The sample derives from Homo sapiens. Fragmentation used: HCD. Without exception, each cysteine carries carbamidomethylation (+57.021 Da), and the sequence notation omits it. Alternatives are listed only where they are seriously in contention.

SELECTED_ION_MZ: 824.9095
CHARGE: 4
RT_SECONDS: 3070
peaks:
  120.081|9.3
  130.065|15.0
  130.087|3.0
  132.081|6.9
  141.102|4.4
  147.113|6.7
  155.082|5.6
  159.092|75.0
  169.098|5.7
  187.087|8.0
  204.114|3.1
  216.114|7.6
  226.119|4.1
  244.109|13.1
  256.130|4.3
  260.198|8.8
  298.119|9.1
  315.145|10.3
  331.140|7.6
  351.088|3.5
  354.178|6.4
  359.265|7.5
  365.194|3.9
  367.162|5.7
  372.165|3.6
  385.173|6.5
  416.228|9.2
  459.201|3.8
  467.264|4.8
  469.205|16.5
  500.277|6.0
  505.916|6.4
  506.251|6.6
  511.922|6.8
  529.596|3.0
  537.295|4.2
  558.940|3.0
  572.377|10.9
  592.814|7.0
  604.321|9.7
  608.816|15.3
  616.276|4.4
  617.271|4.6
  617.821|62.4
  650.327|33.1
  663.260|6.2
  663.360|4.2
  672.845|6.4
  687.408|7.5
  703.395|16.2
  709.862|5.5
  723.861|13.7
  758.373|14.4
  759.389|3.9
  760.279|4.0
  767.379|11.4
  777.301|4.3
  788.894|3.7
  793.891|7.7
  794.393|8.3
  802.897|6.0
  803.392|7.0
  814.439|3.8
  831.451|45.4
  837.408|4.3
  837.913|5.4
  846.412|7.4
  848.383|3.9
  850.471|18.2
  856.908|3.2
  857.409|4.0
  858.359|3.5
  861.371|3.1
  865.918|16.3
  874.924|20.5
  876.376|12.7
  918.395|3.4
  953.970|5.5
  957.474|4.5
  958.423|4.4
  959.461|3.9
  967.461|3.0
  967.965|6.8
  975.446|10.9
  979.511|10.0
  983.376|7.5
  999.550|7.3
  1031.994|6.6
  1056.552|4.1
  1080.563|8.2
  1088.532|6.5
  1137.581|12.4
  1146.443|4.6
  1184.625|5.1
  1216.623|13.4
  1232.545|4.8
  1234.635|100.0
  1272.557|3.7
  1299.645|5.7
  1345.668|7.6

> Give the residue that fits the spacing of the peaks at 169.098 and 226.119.
Subtraction gives 57.021, which matches the residue mass of glycine (G) (57.021).

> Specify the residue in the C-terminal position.
The residue is lysine (K).

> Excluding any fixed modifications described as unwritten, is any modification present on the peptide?
None to report.

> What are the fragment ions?
147.113  y1 +K
260.198  y2 +L
359.265  y3 +V
572.377  y5 +NV
687.408  y6 +D
850.471  y7 +Y
979.511  y8 +E
1080.563  y9 +T
1137.581  y10 +G
1234.635  y11 +P
617.821  y11++
169.098  b2 +PA
226.119  b3 +G
467.264  b5 +LQ
604.321  b6 +H
703.395  b7 +V
831.451  b8 +Q
416.228  b8++
500.277  b10++ +PA
1056.552  b11 +G
1184.625  b12 +Q
592.814  b12++
1299.645  b13 +D
650.327  b13++
723.861  b14++ +F
767.379  b15++ +S
802.897  b16++ +A
846.412  b17++ +S
874.924  b18++ +G
967.965  b19++ +W
1031.994  b20++ +Q
130.087  y1-NH3
1216.623  y11-H2O
608.816  y11-H2O++
1345.668  y12-NH3
672.845  y12-H2O++
758.373  b15-H2O++
793.891  b16-H2O++
837.408  b17-H2O++
865.918  b18-H2O++
141.102  a2
155.082  internal-PG
216.114  internal-GW-CO
244.109  internal-GW
256.130  internal-PGT
315.145  internal-WQ
331.140  internal-SGW
354.178  internal-QPAG
365.194  internal-QHV
372.165  internal-GWQ
385.173  internal-PGTE
459.201  internal-SGWQ
469.205  internal-PAGQD
616.276  internal-PAGQDF
663.260  internal-PGTEYD
120.081  imm. F
159.092  imm. W
794.393  b16-H2O++ isotope
803.392  b16++ isotope
837.913  b17-H2O++ isotope

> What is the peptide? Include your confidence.
PAGLQHVQPAGQDFSASGWQPGTEYDNVVLK, very high, 99%